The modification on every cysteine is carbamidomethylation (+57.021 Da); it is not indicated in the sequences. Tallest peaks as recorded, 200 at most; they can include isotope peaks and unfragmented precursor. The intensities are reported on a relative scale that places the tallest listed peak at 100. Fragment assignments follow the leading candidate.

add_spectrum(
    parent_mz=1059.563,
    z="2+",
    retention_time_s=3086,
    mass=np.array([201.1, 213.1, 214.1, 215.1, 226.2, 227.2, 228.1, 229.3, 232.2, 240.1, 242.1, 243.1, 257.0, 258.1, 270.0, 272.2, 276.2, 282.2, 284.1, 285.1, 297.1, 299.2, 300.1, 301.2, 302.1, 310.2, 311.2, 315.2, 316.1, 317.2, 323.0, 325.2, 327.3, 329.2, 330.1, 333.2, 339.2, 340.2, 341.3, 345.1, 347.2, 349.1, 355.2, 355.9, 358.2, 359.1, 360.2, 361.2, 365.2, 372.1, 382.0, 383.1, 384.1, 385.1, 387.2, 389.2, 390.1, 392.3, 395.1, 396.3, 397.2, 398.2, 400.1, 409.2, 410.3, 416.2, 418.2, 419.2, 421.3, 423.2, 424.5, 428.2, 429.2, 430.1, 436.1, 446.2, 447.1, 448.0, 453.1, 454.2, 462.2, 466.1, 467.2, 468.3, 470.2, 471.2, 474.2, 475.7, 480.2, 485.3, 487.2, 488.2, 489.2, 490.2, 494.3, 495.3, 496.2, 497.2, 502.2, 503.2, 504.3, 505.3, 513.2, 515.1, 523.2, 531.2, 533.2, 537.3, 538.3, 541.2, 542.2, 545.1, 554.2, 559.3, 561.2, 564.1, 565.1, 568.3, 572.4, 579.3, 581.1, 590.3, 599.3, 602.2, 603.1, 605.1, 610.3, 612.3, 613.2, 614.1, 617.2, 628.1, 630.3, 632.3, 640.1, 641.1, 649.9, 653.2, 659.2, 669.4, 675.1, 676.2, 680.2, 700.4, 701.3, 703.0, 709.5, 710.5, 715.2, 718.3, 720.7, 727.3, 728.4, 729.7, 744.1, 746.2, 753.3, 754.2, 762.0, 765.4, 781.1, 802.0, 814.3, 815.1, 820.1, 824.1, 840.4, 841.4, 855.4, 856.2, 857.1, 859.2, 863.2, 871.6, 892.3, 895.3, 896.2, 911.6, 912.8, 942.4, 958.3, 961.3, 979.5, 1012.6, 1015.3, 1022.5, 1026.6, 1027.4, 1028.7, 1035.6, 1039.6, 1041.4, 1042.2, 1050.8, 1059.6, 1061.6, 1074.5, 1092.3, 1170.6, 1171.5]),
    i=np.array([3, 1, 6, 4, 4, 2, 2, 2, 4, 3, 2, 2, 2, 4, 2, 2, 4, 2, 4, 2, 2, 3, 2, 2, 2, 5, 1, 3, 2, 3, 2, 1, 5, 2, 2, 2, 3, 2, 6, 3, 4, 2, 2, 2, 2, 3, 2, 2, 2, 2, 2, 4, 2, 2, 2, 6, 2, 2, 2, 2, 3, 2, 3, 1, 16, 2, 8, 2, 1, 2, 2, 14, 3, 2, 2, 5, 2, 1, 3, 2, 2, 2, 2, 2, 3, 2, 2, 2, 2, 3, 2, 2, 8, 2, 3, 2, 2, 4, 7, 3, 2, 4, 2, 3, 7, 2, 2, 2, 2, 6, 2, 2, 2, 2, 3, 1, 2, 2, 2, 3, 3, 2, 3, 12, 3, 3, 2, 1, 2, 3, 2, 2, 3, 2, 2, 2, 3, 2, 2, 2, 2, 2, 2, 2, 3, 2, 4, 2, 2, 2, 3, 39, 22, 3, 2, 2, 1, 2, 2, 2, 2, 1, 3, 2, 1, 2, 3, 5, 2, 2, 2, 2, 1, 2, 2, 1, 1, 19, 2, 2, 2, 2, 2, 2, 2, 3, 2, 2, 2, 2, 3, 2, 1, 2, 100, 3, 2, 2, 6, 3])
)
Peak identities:
911.6 y9
428.2 b5-H2O
602.2 y6
418.2 y4
489.2 y5
541.2 b6-H2O
214.1 b3-H2O
1170.6 y11
446.2 b5
327.3 b4-H2O
232.2 b3
276.2 y2
347.2 y3
258.1 y2-H2O
701.3 y7
603.1 y6 13C
814.3 y8
1171.5 y11 13C
429.2 b5-H2O 13C
345.1 b4
1039.6 y10
559.3 b6
542.2 b6-H2O 13C
490.2 y5 13C
447.1 b5 13C
419.2 y4 13C
What it could be:
1) SGSLTISGSSAMQPLVLAAAEK - 99%
Modified residues: none
Elemental formula: C90H156N24O32S
Monoisotopic mass: 2117.1038 Da
Bonds covered: 14 of 21
From protein: Phosphate-binding protein PstS (pstS, P46338)
Location: 43-64
Specificity: one end was not made by the enzyme

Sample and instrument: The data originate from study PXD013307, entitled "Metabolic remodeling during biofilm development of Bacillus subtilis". Derived from Bacillus subtilis subsp. subtilis NCIB 3610 = ATCC 6051 = DSM 10. Enzymatic digestion was performed using trypsin. Ions fragmented via HCD. Fragment m/z values are accurate only to about 0.5.